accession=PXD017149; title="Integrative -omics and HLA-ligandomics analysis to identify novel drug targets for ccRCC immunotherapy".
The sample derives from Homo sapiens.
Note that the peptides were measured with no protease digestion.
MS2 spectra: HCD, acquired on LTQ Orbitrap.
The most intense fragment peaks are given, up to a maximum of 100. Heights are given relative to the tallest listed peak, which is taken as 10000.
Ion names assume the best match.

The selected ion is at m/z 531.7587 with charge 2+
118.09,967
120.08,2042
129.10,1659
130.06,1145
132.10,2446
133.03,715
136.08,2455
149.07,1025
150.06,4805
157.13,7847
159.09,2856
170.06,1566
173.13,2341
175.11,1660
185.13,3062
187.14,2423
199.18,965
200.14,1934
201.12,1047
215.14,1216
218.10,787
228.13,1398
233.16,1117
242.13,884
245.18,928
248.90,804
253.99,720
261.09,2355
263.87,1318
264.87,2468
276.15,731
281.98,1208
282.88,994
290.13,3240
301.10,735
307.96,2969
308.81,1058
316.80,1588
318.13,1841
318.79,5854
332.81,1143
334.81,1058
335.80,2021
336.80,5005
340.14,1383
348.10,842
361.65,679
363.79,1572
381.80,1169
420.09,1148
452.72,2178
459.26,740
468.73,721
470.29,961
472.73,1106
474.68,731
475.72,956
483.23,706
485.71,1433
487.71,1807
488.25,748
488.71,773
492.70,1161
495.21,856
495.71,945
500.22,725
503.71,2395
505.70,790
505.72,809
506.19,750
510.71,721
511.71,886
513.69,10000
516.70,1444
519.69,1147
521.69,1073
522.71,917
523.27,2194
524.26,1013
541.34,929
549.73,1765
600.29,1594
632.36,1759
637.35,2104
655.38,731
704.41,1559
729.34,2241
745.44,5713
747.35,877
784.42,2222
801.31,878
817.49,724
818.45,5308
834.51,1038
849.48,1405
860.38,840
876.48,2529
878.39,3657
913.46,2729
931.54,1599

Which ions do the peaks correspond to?
150.06: y1
747.35: y6
878.39: y7
185.13: b2
524.26: b5
637.35: b6
784.42: b7
913.46: b8
261.09: y2-H2O
729.34: y6-H2O
860.38: y7-H2O
157.13: a2
340.14: int MAH
120.08: F immonium

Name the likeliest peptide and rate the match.
ALMAHLFEM
Assignment confidence: 0.99
Likely also present: WMLDKLTGV/2 at m/z 531.79, with y1 118.09, y2 175.11, y3 276.15, b2 318.13, y6 632.36, y7 745.44, y8 876.48